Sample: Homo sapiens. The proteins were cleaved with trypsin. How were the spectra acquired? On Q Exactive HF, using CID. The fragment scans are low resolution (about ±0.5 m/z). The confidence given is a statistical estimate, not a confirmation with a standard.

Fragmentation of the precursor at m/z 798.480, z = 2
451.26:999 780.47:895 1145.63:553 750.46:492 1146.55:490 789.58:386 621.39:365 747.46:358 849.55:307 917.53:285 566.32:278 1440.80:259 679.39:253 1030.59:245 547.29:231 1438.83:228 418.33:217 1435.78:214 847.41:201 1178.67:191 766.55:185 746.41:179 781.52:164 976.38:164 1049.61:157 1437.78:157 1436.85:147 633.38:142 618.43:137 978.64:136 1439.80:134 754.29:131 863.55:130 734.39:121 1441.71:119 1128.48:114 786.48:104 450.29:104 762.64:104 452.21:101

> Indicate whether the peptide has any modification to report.
Reportable modification: yes; a TMTpro tag on the N-terminus and a TMTpro tag on K9.

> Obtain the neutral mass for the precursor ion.
By the relation M = (m/z − 1.00728) × 2, M is 1594.945 Da.

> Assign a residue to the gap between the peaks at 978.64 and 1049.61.
That is a gap of 70.97, so it matches alanine (A) (residue mass 71.04).

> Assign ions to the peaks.
| m/z | ion |
|---|---|
| 451.26 | y1 |
| 566.32 | y2 |
| 679.39 | y3 |
| 849.55 | y5 |
| 978.64 | y6 |
| 1049.61 | y7 |
| 1178.67 | y8 |
| 418.33 | b1 |
| 547.29 | b2 |
| 618.43 | b3 |
| 747.46 | b4 |
| 917.53 | b6 |
| 1030.59 | b7 |
| 1145.63 | b8 |
| 786.48 | b5-H2O |
| 789.58 | parent-H2O++ |
| 452.21 | y1 iso1 |
| 1146.55 | b8 iso1 |

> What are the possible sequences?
{"[+304.2071]-LEAEGLIDK[+304.2071]": 0.99}